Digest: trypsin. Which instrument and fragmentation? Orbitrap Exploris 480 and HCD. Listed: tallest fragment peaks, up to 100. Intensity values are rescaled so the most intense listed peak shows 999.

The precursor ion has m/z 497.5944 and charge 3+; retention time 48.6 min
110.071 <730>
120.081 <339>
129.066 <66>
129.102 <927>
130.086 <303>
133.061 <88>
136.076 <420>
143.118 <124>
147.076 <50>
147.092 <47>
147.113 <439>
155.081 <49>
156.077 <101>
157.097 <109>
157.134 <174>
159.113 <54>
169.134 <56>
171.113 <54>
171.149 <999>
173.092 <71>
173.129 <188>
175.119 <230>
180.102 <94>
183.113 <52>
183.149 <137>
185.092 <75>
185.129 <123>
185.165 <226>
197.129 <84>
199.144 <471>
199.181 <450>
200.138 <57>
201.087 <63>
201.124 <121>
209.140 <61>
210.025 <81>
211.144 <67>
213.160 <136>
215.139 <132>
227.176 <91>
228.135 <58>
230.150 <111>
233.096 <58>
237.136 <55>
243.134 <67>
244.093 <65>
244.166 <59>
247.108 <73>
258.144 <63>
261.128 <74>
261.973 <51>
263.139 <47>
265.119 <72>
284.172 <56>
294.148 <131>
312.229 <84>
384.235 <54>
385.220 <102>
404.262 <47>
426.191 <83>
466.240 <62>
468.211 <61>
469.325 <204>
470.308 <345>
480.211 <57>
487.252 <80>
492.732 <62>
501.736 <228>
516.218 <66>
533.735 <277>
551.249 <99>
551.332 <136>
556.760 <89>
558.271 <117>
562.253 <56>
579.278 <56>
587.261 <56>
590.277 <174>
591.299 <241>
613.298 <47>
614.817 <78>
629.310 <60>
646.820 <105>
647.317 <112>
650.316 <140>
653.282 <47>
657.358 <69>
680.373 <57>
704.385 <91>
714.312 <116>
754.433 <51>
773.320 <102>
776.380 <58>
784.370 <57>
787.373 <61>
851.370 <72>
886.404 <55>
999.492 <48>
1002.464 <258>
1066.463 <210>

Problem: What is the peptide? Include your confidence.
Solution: VVLIGGTHYAGEM(ox)K
Certainty: secure, 99%

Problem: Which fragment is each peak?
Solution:
mz,ion
110.071,imm H
129.102,y1-H2O
130.086,y1-NH3
136.076,imm Y
147.113,y1
171.149,a2
199.144,b2
228.135,internal-IGG
230.150,y2-CH4SO
294.148,y2
312.229,b3
426.191,y7 2+
480.211,y4
487.252,y5-CH4SO
501.736,y10-CH4SO 2+
533.735,y10 2+
551.249,y5
590.277,y11 2+
614.817,y12-CH4SO 2+
646.820,y12 2+
647.317,y12 2+ 13C
650.316,y6-CH4SO
714.312,y6
787.373,y7-CH4SO
851.370,y7
1002.464,y10-CH4SO
1066.463,y10

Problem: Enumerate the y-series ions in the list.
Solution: y1, y2, y4, y5, y6, y7, y10, y11 and y12.

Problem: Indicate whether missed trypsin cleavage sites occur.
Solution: Zero missed sites.

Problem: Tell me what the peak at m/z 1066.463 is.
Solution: The ion at m/z 1066.463 is y10, corresponding to the last 10 residues (GGTHYAGEMK), charge 1+.

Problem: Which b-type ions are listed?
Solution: b2 and b3.